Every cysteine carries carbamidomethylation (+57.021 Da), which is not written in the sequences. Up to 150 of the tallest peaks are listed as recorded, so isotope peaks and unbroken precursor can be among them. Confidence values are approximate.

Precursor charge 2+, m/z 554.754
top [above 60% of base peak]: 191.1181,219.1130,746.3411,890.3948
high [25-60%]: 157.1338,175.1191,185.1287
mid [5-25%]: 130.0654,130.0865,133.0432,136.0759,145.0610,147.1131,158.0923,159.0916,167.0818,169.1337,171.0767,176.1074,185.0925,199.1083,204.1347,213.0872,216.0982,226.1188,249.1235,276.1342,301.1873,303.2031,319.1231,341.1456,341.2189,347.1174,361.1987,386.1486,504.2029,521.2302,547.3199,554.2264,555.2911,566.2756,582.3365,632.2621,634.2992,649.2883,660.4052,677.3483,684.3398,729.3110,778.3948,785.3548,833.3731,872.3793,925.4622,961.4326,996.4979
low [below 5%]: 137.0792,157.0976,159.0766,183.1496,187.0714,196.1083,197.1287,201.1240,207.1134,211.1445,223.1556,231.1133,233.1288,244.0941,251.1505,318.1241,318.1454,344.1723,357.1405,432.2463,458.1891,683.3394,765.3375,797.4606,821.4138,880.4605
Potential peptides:
- FAGSPQCWR 99%
Calculated mass: 1107.4920 Da
Share of listed intensity explained: 61%
Cleavages seen: 8 of 8
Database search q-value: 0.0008
Source protein: Cytokine like 1 (CYTL1, F6WCB7)
Annotated peaks: 133.0432 -> immonium C(cam); 145.0610 -> internal GS; 157.0976 -> internal SP-CO; 158.0923 -> y1-NH3; 159.0916 -> immonium W; 167.0818 -> internal SP-H2O; 175.1191 -> y1; 185.0925 -> internal SP; 191.1181 -> a2; 216.0982 -> internal AGS; 219.1130 -> b2; 226.1188 -> internal PQ; 276.1342 -> b3; 319.1231 -> internal CW-CO; 344.1723 -> y2-NH3; 347.1174 -> internal CW; 361.1987 -> y2; 386.1486 -> internal PQC; 504.2029 -> y3-NH3; 521.2302 -> y3; 632.2621 -> y4-NH3; 649.2883 -> y4; 729.3110 -> y5-NH3; 746.3411 -> y5; 833.3731 -> y6; 872.3793 -> y7-H2O; 890.3948 -> y7; 961.4326 -> y8

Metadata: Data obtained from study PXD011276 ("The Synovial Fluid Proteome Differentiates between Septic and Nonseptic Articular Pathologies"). The sample material stems from Equus caballus. Experimental condition: material: synovial fluid; health: healthy; collection: post mortem, abattoir; extract: ProteoMiner low-abundance protein enrichment, on-bead tryptic digest. Digestion enzyme: trypsin. Source instrument: Q Exactive.